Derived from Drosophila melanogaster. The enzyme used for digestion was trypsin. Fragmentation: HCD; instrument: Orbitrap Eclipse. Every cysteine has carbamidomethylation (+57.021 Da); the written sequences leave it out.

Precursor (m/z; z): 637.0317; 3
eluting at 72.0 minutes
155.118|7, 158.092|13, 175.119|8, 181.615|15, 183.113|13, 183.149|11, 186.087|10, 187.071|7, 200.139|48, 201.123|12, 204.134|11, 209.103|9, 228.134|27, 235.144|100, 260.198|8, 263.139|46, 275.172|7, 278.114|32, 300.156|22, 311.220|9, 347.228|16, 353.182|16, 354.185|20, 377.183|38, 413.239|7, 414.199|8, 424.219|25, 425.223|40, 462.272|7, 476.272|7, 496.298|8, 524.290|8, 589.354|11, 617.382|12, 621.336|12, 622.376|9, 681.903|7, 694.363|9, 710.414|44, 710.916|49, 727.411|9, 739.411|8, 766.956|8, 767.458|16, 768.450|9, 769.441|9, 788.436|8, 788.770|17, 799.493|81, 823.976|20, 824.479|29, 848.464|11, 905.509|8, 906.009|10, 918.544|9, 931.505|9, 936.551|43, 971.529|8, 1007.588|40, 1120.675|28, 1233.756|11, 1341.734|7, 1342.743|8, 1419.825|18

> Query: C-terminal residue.
K, that is, lysine.

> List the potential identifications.
VYNIGELLAHPILESLK (confidence 99%)

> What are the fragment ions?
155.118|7 ?, 158.092|13 ?, 175.119|8 ?, 181.615|15 ?, 183.113|13 internal SL-H2O, 183.149|11 ?, 186.087|10 ?, 187.071|7 internal GE, 200.139|48 internal NI-CO, 201.123|12 internal SL, 204.134|11 ?, 209.103|9 internal AH, 228.134|27 internal NI, 235.144|100 a2, 260.198|8 y2, 263.139|46 b2, 275.172|7 ?, 278.114|32 internal YN, 300.156|22 internal IGE, 311.220|9 ?, 347.228|16 y3, 353.182|16 ?, 354.185|20 ?, 377.183|38 b3, 413.239|7 internal IGEL, 414.199|8 internal NIGE, 424.219|25 ?, 425.223|40 ?, 462.272|7 ?, 476.272|7 y4, 496.298|8 ?, 524.290|8 ?, 589.354|11 y5, 617.382|12 y11 2+, 621.336|12 ?, 622.376|9 ?, 681.903|7 y12 2+, 694.363|9 ?, 710.414|44 y13 2+, 710.916|49 y13 2+ isotope, 727.411|9 ?, 739.411|8 ?, 766.956|8 y14 2+, 767.458|16 ?, 768.450|9 ?, 769.441|9 ?, 788.436|8 ?, 788.770|17 ?, 799.493|81 y7, 823.976|20 y15 2+, 824.479|29 y15 2+ isotope, 848.464|11 ?, 905.509|8 y16 2+, 906.009|10 y16 2+ isotope, 918.544|9 y8-H2O, 931.505|9 ?, 936.551|43 y8, 971.529|8 ?, 1007.588|40 y9, 1120.675|28 y10, 1233.756|11 y11, 1341.734|7 ?, 1342.743|8 ?, 1419.825|18 y13